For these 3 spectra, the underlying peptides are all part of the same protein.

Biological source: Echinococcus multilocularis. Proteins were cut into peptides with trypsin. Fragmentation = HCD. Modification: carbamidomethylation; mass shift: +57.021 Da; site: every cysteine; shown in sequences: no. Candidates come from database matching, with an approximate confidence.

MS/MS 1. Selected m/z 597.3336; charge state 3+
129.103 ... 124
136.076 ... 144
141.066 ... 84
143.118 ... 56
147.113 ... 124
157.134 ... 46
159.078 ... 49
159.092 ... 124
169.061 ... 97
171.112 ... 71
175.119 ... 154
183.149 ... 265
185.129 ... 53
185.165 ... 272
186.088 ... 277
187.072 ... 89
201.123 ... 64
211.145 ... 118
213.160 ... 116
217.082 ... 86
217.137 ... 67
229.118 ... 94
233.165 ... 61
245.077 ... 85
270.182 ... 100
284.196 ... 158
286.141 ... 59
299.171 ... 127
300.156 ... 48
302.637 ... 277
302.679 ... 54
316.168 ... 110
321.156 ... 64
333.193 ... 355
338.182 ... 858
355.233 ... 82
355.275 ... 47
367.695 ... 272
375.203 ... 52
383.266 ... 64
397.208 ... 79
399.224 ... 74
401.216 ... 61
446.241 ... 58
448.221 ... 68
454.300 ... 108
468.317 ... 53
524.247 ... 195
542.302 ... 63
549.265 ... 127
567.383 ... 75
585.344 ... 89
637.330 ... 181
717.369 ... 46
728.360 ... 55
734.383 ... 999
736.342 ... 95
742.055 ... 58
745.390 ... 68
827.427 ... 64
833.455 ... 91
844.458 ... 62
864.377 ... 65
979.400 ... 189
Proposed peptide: ANLFLGEVLVPLADYR - 99%
Interpreted peaks: 136.076: Y immonium, 143.118: LG-CO internal, 157.134: LA-CO internal, 159.078: GE-CO internal, 169.061: b2-NH3, 171.112: LG internal, 175.119: y1, 183.149: PL-CO internal, 185.129: LA internal, 186.088: b2, 187.072: GE internal, 201.123: EV-CO internal, 211.145: PL internal, 229.118: EV internal, 286.141: GEV internal, 299.171: b3, 300.156: LGE internal, 321.156: y2-NH3, 338.182: y2, 367.695: y6++, 375.203: NLF internal, 397.208: PLAD internal, 399.224: LGEV internal, 446.241: b4, 524.247: y4, 542.302: b5-NH3, 637.330: y5, 728.360: b7-NH3, 734.383: y6, 745.390: b7, 827.427: b8-NH3, 833.455: y7, 844.458: b8
Another precursor seems to contribute: VLGILAMIDEGETDWK (3+, m/z 597.31): 147.113: y1, 213.160: b2, 270.182: b3, 333.193: y2, 383.266: b4, 448.221: y3, 549.265: y4, 864.377: y7, 979.400: y8

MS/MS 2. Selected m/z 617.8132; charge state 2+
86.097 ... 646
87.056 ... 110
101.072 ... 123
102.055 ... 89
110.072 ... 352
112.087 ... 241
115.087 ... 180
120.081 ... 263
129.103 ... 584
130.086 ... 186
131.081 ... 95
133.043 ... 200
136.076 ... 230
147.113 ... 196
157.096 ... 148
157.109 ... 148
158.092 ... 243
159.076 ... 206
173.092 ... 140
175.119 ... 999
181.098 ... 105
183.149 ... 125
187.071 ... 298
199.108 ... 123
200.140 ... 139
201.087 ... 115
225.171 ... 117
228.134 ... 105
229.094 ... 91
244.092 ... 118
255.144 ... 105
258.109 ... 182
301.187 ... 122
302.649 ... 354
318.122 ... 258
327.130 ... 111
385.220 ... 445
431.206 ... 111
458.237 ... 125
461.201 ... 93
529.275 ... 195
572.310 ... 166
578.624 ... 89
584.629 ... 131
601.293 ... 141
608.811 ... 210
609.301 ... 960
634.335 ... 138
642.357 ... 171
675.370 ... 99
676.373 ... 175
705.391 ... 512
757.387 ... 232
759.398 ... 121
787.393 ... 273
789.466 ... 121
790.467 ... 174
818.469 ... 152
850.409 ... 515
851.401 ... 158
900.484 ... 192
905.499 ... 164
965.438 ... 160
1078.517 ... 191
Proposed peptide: RLDSESVLCR - 99%
Interpreted peaks: 86.097: L/I immonium, 102.055: E immonium, 112.087: R-NH3 immonium, 133.043: C(cam) immonium, 157.109: y1-H2O, 158.092: y1-NH3, 175.119: y1, 318.122: y2-NH3, 385.220: b3, 431.206: y3-NH3, 601.293: b5, 608.811: precursor-H2O++, 609.301: precursor-NH3++, 634.335: y5, 759.398: a7, 787.393: b7, 850.409: y7, 900.484: b8, 965.438: y8, 1078.517: y9
Another precursor seems to contribute: AENYDIAPADR (2+, m/z 617.79): 201.087: b2, 458.237: y4, 529.275: y5, 642.357: y6, 757.387: y7

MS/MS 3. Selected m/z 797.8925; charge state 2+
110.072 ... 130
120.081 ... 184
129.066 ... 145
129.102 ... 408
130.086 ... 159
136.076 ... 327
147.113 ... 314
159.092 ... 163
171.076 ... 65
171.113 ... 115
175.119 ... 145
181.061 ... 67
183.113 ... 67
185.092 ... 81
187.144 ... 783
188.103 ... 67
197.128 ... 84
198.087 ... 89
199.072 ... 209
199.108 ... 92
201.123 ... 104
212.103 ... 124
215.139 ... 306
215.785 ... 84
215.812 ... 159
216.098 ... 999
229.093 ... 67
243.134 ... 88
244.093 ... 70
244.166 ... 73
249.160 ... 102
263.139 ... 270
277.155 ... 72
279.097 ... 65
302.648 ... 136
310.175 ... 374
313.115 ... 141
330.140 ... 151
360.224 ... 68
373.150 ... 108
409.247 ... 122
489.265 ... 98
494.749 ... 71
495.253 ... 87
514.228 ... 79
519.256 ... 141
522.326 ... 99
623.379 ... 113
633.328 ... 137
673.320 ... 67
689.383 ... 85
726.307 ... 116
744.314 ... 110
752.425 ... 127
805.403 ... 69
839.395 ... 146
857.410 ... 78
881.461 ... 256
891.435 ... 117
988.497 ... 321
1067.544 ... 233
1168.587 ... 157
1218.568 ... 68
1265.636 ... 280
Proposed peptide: TNNPTWEETLVYK - 99%
Interpreted peaks: 129.102: y1-H2O, 130.086: y1-NH3, 136.076: Y immonium, 147.113: y1, 159.092: W immonium, 171.113: PT-CO internal, 187.144: TL-CO internal, 188.103: a2, 197.128: TL-H2O internal, 198.087: b2-H2O, 199.072: b2-NH3, 199.108: PT internal, 212.103: NP internal, 215.139: TL internal, 216.098: b2, 229.093: NN internal, 263.139: VY internal, 310.175: y2, 313.115: b3-NH3, 330.140: b3, 409.247: y3, 514.228: PTWE internal, 522.326: y4, 623.379: y5, 633.328: y10++, 752.425: y6, 881.461: y7, 1067.544: y8, 1168.587: y9, 1265.636: y10

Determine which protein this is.
Synaptotagmin protein 4 (A0A068Y6M1).

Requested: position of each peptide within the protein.
RLDSESVLCR (150-159), ANLFLGEVLVPLADYR (498-513), TNNPTWEETLVYK (611-623).

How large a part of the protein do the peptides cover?
Residue count: 39 covered of 698 total (6%).